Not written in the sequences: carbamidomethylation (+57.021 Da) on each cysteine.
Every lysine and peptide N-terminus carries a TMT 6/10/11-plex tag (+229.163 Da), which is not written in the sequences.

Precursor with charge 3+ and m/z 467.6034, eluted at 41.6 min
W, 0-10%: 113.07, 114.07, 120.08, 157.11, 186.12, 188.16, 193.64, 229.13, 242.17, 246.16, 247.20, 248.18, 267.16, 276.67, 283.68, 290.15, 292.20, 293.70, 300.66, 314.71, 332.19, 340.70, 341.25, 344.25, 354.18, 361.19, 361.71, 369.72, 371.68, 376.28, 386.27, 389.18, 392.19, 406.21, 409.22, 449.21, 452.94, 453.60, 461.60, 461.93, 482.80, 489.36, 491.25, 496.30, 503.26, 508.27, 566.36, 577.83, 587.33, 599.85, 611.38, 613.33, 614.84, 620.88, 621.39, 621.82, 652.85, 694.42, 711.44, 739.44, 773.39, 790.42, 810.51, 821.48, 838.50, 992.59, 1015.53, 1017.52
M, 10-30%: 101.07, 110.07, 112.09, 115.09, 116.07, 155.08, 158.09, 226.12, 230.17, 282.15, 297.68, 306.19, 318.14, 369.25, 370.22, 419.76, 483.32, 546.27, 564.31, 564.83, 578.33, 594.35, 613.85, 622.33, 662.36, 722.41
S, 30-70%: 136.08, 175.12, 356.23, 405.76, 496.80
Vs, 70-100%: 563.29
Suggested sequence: RPQQVPGYAR, 0.99
Monoisotopic mass: 1399.7887 Da | Bonds covered: 8 of 9 | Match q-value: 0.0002 | Neutral mass: 1399.788 Da
Peaks accounted for: y5 = 563.29; y1 = 175.12; imm(Y) = 136.08; b7^2 = 496.80; b4^2 = 370.22; b3-NH3 = 594.35; b8^2 = 578.33; y1-NH3 = 158.09; b5^2 = 419.76; y5^2 = 282.15; b4-NH3 = 722.41; imm(Q) = 101.07; b3-NH3^2 = 297.68; imm(R-NH3) = 112.09; b3^2 = 306.19; whole tag = 230.17; internal PG = 155.08; internal PGY = 318.14; y5-NH3 = 546.27; b2 = 483.32; internal PQ = 226.12; y6 = 662.36; b9^2 = 613.85; y2-NH3 = 229.13; y9 = 1015.53; b4 = 739.44; precursor-NH3^3 = 461.93; b3 = 611.38; b4-NH3^2 = 361.71; b7 = 992.59; internal PGYA = 389.18; b1^2 = 193.64; precursor-H2O^3 = 461.60; internal PQQ = 354.18; y2 = 246.16; b5-NH3 = 821.48; b1 = 386.27; y7 = 790.42; b2^2 = 242.17; y3 = 409.22; y4-NH3 = 449.21; y9^2 = 508.27; y3-NH3 = 392.19; y1-H2O = 157.11; y7-NH3 = 773.39

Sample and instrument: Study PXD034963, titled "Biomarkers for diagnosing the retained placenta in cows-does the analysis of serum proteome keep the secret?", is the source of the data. Organism: Bos taurus. Sample details: material: serum; time: 12-24 h after calving; mixed groups: retained placenta and physiologic puerperium samples plus pooled internal standard. The proteins were cleaved with trypsin. For these measurements the instrument was Q Exactive.